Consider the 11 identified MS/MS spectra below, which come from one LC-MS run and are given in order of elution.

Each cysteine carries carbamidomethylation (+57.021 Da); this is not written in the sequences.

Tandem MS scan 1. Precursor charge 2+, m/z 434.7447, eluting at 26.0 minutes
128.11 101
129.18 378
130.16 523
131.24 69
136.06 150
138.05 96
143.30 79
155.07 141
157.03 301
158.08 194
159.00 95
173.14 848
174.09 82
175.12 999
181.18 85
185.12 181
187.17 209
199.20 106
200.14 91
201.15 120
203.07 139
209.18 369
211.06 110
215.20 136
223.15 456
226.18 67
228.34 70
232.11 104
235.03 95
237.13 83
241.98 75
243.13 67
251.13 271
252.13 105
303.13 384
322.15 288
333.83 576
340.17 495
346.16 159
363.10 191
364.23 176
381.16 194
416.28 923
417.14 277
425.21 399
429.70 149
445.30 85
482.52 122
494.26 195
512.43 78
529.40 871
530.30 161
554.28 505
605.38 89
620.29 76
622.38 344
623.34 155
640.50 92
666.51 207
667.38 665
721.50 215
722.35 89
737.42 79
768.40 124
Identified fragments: 232.11: y2; 303.13: y3; 416.28: y4; 529.40: y5; 666.51: y6; 333.83: y6++; 737.42: y7; 203.07: b2; 340.17: b3; 157.03: y1-H2O; 512.43: y5-NH3; 185.12: b2-H2O; 322.15: b3-H2O; 620.29: b6-NH3; 175.12: y1 or a2; 417.14: y4 isotope; 530.30: y5 isotope
Top hit: MAHLLAGR [0.99]
Calculated monoisotopic mass: 867.4749 Da
Cleavages seen: 6 of 7

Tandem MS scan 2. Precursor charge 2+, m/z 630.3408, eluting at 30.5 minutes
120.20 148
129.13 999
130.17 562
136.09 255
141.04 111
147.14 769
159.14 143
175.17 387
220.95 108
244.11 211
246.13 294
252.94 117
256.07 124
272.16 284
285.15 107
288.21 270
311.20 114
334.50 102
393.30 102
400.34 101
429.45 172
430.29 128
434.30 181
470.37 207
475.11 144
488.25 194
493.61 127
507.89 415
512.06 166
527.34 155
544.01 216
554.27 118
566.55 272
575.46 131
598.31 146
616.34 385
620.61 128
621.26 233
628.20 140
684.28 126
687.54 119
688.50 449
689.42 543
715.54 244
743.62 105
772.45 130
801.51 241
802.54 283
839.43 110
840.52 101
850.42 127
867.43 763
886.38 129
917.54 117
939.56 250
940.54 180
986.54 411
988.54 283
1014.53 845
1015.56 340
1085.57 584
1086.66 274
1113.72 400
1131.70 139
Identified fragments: 147.14: y1; 246.13: y2; 393.30: y3; 917.54: y8; 1131.70: y10; 566.55: y10++; 129.13: b2; 244.11: b3; 628.20: b6; 867.43: b9; 1014.53: b10; 507.89: b10++; 1113.72: b11; 850.42: b9-NH3; 839.43: a9; 621.26: precursor-H2O++; 120.20: imm. F; 1015.56: b10 isotope
Top hit: GADVERPAAFVK [0.99]
Calculated monoisotopic mass: 1258.6670 Da
Cleavages seen: 7 of 11

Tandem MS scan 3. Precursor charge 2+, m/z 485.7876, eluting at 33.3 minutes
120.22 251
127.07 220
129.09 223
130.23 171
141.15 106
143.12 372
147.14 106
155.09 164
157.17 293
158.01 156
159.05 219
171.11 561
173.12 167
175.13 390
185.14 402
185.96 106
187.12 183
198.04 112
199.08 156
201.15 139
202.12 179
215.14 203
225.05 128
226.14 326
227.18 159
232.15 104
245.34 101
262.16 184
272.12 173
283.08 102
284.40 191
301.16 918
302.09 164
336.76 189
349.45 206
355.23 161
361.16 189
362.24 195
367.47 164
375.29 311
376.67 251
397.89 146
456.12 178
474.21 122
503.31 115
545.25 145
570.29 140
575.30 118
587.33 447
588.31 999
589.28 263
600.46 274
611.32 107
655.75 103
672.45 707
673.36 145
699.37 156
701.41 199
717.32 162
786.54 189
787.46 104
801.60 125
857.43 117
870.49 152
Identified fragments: 175.13: y1; 262.16: y2; 375.29: y3; 474.21: y4; 575.30: y5; 672.45: y6; 336.76: y6++; 786.54: y7; 857.43: y8; 185.14: b2; 157.17: a2 or y1-H2O; 673.36: y6 isotope; 787.46: y7 isotope
Top hit: IANPTVLSR [0.99]
Calculated monoisotopic mass: 969.5607 Da
Cleavages seen: 8 of 8

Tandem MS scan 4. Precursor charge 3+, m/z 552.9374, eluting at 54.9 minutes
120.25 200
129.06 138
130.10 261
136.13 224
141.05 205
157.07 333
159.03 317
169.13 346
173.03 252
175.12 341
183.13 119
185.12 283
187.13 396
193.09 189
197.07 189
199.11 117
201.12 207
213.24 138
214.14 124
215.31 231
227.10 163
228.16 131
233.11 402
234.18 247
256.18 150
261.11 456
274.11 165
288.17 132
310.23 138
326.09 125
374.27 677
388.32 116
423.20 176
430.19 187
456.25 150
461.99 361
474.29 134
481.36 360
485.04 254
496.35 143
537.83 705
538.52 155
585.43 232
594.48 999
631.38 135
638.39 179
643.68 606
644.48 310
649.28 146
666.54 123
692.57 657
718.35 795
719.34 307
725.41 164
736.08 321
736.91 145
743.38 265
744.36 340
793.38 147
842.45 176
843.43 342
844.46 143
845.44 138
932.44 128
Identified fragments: 175.12: y1; 423.20: y3; 638.39: y6; 725.41: y7; 456.25: b4; 718.35: b6; 932.44: b8; 157.07: y1-H2O; 120.25: imm. F; 719.34: b6 isotope
Top hit: LRADFDVDSSGAFTR [0.90]
Calculated monoisotopic mass: 1655.7903 Da
Cleavages seen: 6 of 14

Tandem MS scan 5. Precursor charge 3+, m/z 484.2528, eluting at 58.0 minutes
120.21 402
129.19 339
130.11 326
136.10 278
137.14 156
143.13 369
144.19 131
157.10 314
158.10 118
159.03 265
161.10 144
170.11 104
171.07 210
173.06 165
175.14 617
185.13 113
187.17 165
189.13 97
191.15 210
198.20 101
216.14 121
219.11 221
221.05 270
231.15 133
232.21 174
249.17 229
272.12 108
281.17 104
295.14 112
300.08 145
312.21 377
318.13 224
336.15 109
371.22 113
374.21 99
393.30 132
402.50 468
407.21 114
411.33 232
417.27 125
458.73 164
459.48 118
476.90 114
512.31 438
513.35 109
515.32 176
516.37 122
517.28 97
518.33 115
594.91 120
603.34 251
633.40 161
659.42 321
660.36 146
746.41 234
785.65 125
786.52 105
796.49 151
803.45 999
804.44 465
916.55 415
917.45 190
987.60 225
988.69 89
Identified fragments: 175.14: y1; 312.21: y2; 411.33: y3; 512.31: y4; 659.42: y5; 746.41: y6; 803.45: y7; 402.50: y7++; 916.55: y8; 458.73: y8++; 987.60: y9; 129.19: b2; 216.14: b3; 157.10: y1-H2O; 295.14: y2-NH3; 393.30: y3-H2O or y7-H2O++; 120.21: imm. F; 513.35: y4 isotope; 660.36: y5 isotope; 804.44: y7 isotope; 917.45: y8 isotope; 988.69: y9 isotope
Top hit: GASTFALGSFTVHR [0.99]
Calculated monoisotopic mass: 1449.7365 Da
Cleavages seen: 11 of 13

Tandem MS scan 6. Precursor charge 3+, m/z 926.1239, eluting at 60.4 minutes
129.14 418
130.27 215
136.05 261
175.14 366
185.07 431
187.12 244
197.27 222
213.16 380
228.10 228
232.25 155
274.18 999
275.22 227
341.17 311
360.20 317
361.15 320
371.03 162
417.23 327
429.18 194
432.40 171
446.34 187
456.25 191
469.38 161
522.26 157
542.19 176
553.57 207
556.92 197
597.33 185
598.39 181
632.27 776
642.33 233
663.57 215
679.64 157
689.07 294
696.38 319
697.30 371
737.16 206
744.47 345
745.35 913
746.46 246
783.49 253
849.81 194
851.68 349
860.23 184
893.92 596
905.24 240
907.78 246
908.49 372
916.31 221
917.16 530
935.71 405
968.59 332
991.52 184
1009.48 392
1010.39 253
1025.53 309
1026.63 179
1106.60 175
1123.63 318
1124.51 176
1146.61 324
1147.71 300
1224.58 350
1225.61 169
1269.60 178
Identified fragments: 175.14: y1; 274.18: y2; 446.34: y4; 632.27: y6; 745.35: y7; 908.49: y8; 1009.48: y9; 1123.63: y10; 1224.58: y11; 697.30: y13++; 905.24: y17++; 469.38: b5; 597.33: b6; 696.38: b7; 783.49: b8; 968.59: b10; 1025.53: b11; 1269.60: b13; 429.18: y4-NH3; 991.52: y9-H2O; 1106.60: y10-NH3; 136.05: imm. Y; 746.46: y7 isotope; 1010.39: y9 isotope; 1026.63: b11 isotope; 1124.51: y10 isotope; 1225.61: y11 isotope
Top hit: KGGLLQVSGQGPM(ox)DPATNTYIGEGDVR [0.99]
Calculated monoisotopic mass: 2775.3498 Da
Cleavages seen: 17 of 26

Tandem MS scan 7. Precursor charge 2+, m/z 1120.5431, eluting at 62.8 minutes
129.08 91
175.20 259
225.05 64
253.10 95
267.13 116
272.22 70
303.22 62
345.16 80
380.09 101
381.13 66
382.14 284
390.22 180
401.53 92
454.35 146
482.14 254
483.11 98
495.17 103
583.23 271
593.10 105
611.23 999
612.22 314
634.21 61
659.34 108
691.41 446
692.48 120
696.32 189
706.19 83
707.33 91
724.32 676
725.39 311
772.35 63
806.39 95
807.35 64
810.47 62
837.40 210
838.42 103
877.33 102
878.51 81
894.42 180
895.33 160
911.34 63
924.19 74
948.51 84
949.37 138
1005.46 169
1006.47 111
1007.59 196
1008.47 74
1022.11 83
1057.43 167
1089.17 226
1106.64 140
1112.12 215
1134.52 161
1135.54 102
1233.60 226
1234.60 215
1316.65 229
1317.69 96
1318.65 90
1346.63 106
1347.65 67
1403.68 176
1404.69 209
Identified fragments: 175.20: y1; 303.22: y2; 390.22: y3; 691.41: y6; 806.39: y7; 1005.46: y9; 1134.52: y10; 1233.60: y11; 1346.63: y12; 1403.68: y13; 948.51: y17++; 345.16: b3; 482.14: b4; 611.23: b5; 724.32: b6; 837.40: b7; 894.42: b8; 1007.59: b9; 1106.64: b10; 707.33: b6-NH3; 583.23: a5; 696.32: a6; 877.33: y8 or b8-NH3; 483.11: b4 isotope; 612.22: b5 isotope; 692.48: y6 isotope; 725.39: b6 isotope; 807.35: y7 isotope; 838.42: b7 isotope; 1006.47: y9 isotope; 1008.47: b9 isotope; 1135.54: y10 isotope; 1234.60: y11 isotope; 1347.65: y12 isotope
Top hit: TQDHEIIGIVEQADATESQR [0.99]
Calculated monoisotopic mass: 2239.0717 Da
Cleavages seen: 14 of 19

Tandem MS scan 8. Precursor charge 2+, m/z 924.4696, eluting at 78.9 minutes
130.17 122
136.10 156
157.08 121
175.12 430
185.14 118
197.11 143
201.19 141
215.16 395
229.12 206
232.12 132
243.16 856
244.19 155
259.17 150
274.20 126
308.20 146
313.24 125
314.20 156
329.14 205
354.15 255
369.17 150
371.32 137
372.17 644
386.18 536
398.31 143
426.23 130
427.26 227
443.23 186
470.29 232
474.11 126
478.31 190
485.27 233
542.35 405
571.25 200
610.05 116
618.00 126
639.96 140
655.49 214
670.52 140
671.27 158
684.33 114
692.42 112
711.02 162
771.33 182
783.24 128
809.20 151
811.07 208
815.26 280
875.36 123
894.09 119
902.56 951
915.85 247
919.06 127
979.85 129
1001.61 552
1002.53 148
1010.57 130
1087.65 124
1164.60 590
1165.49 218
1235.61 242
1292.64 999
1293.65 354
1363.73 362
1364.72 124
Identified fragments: 175.12: y1; 232.12: y2; 329.14: y3; 386.18: y4; 542.35: y6; 655.49: y7; 902.56: y9; 1001.61: y10; 1164.60: y11; 1235.61: y12; 1292.64: y13; 1363.73: y14; 243.16: b2; 372.17: b3; 684.33: b7; 157.08: y1-H2O; 369.17: y4-NH3; 354.15: b3-H2O; 215.16: a2; 485.27: b4 or y5; 136.10: imm. Y; 1002.53: y10 isotope; 1165.49: y11 isotope; 1293.65: y13 isotope; 1364.72: y14 isotope
Top hit: LEELAGAYVSCIGVGPGR [0.99]
Calculated monoisotopic mass: 1846.9247 Da
Cleavages seen: 14 of 17

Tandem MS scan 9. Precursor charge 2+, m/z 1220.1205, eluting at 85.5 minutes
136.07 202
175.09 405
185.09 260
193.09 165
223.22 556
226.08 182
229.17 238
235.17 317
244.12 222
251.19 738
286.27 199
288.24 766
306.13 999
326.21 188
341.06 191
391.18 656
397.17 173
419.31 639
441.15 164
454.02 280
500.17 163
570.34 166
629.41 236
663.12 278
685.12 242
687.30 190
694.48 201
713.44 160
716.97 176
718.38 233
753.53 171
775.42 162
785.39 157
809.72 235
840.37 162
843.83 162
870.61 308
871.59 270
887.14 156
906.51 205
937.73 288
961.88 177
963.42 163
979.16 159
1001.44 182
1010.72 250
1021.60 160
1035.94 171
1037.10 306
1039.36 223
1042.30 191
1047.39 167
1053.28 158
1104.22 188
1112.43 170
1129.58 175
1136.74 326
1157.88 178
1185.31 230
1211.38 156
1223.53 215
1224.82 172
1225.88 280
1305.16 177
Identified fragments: 175.09: y1; 288.24: y2; 500.17: y4; 870.61: y8; 1112.43: y10; 306.13: b3; 419.31: b4; 391.18: a4; 663.12: b6 or y12-H2O++; 1211.38: precursor-H2O++
Top hit: APHLPFDATM(ox)TEELGQNALVIR [0.90]
Calculated monoisotopic mass: 2438.2264 Da
Cleavages seen: 7 of 21

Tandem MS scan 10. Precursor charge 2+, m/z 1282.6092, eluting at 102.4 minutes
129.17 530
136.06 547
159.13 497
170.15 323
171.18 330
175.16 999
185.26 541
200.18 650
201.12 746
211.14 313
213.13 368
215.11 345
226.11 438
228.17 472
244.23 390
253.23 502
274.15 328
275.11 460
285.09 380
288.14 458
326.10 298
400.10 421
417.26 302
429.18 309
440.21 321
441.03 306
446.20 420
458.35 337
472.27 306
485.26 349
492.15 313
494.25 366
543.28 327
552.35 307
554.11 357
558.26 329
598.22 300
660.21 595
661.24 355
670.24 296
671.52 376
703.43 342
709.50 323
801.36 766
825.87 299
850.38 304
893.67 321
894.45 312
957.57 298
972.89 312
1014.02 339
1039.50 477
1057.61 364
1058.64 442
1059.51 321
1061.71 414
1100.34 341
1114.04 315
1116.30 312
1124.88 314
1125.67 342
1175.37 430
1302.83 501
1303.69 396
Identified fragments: 175.16: y1; 660.21: y5; 1058.64: y9; 201.12: b2; 288.14: a3; 1059.51: y9 isotope
Top hit: LSDGDFTLDREAADAVLDEINER [0.90]
Calculated monoisotopic mass: 2563.2038 Da
Cleavages seen: 4 of 22

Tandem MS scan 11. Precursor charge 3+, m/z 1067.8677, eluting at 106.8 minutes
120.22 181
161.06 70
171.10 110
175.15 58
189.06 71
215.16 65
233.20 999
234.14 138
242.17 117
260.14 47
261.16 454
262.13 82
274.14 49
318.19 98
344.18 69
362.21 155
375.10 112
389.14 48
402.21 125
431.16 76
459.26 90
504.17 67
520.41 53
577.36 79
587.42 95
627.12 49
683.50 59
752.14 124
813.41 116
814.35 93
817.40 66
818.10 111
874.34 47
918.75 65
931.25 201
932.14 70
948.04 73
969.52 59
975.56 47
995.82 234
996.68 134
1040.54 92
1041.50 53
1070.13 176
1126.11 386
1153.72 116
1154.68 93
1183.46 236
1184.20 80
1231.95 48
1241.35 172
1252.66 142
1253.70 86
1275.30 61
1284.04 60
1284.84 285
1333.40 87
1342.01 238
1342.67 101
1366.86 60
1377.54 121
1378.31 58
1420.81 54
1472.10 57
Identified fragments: 402.21: y4; 459.26: y5; 587.42: y7; 813.41: y9; 969.52: y10; 1040.54: y11; 1153.72: y12; 1252.66: y13; 683.50: y14++; 752.14: y15++; 817.40: y16++; 931.25: y18++; 995.82: y19++; 1183.46: y22++; 1284.04: y24++; 1342.01: y25++; 1377.54: y26++; 1420.81: y27++; 261.16: b2; 362.21: b3; 520.41: b5; 318.19: b6++; 975.56: b17++; 1275.30: y24-H2O++; 344.18: b3-H2O; 431.16: b4-H2O; 233.20: a2; 1041.50: y11 isotope; 1154.68: y12 isotope; 1253.70: y13 isotope
Top hit: FITSADSDDLFENIMHLVLARPEGAGPGTK [0.99]
Calculated monoisotopic mass: 3200.5812 Da
Cleavages seen: 19 of 29

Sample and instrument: Sample organism: Mycolicibacterium smegmatis. Whole-cell proteomics of Mycobacterium smegmatis wild type and a nagA deletion mutant grown in 7H9 medium to mid-exponential phase. The study asks how loss of the GlcNAc-6-P deacetylase NagA changes cell wall related protein abundance. Experimental condition: material: whole cells; medium: Middlebrook 7H9; time: mid-exponential phase (OD600 0.8); genotype: nagA deletion mutant. Enzymatic digestion was performed using trypsin. Instrument = Orbitrap Fusion. The fragment scans are low resolution (about ±0.5 m/z).